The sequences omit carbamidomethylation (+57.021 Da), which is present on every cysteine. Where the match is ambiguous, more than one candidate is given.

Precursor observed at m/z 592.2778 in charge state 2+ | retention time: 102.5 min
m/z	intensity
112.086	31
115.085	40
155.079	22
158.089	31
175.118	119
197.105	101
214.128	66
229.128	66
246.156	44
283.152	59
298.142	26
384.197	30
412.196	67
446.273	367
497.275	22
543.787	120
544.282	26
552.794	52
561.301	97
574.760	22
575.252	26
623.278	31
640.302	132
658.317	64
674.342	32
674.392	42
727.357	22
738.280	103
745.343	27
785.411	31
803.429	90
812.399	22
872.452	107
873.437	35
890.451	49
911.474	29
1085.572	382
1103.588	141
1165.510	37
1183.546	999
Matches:
1. GRS[Phospho]ELDSLAR: very strong
Mods: phosphorylation on S3
Chemical formula: C44H79N16O20P
Theoretical neutral mass: 1182.5394 Da
Explained intensity: 68%
Cleavages seen: 7 of 9
Residues whose order the peaks leave open: G1-R2, S7-L8
Marked peaks: R-NH3 immonium 112.086, y1-NH3 158.089, y1 175.118, b2-NH3 197.105, b2 214.128, y2-NH3 229.128, y2 246.156, b3-H3PO4 283.152, b4-H3PO4 412.196, y4 446.273, y5-NH3 544.282, y5 561.301, b6-H3PO4 640.302, y6 674.392, b6 738.280, y7-H2O 785.411, y7 803.429, y8-H3PO4 872.452, b9-H3PO4 911.474, precursor 1183.546

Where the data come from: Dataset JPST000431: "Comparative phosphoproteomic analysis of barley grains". The sample: organism: Hordeum vulgare; material: seed embryo; extract: phosphopeptide enrichment (HAMMOC). The digesting enzyme was trypsin. MS/MS acquired on TripleTOF 5600.